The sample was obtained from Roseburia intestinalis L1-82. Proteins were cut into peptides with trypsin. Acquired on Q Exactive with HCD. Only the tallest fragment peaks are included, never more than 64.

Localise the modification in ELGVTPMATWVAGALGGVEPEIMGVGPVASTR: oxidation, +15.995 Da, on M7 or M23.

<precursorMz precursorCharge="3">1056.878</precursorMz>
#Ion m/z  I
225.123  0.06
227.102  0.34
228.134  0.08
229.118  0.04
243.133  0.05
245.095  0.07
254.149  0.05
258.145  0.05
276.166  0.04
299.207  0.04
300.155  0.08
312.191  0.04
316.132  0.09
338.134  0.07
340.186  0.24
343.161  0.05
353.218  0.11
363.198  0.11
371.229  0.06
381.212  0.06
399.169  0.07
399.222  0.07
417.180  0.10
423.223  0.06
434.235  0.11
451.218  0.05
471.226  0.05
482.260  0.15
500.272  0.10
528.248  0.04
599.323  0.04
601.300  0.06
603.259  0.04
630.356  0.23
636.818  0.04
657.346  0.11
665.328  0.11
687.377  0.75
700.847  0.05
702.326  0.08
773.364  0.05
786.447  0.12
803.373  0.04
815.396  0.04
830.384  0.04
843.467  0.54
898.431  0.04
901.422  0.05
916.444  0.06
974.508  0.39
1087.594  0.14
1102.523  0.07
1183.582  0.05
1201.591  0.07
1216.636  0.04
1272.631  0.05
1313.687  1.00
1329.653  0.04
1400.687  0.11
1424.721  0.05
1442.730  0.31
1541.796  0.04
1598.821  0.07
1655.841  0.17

Compatible with y10 at 974.508, y13 at 1313.687 and y14 at 1442.730: M7. Not compatible: M23. The modified site is M7, giving ELGVTPM[+15.9949]ATWVAGALGGVEPEIMGVGPVASTR.

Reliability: 99%
Annotated peaks: 276.166 y2, 363.198 y3, 434.235 y4, 630.356 y6, 687.377 y7, 786.447 y8, 843.467 y9, 974.508 y10, 1087.594 y11, 1216.636 y12, 1313.687 y13, 657.346 y13 2+, 1442.730 y14, 1541.796 y15, 1598.821 y16, 1655.841 y17, 243.133 b2, 300.155 b3, 399.222 b4, 500.272 b5, 815.396 b8, 916.444 b9, 1102.523 b10, 1201.591 b11, 1272.631 b12, 1329.653 b13, 1400.687 b14, 1424.721 y14-H2O, 225.123 b2-H2O, 381.212 b4-H2O, 482.260 b5-H2O, 898.431 b9-H2O, 1183.582 b11-H2O, 371.229 a4, 227.102 internal EP, 228.134 internal VAG, 229.118 internal VE, 245.095 internal PM[+15.9949], 254.149 internal VGP, 258.145 internal GVT, 316.132 internal PM[+15.9949]A, 340.186 internal PEI, 343.161 internal GGVE, 353.218 internal VGPV, 417.180 internal TPM[+15.9949]A, 471.226 internal PEIM, 528.248 internal PEIMG, 603.259 internal PM[+15.9949]ATW, 702.326 internal PM[+15.9949]ATWV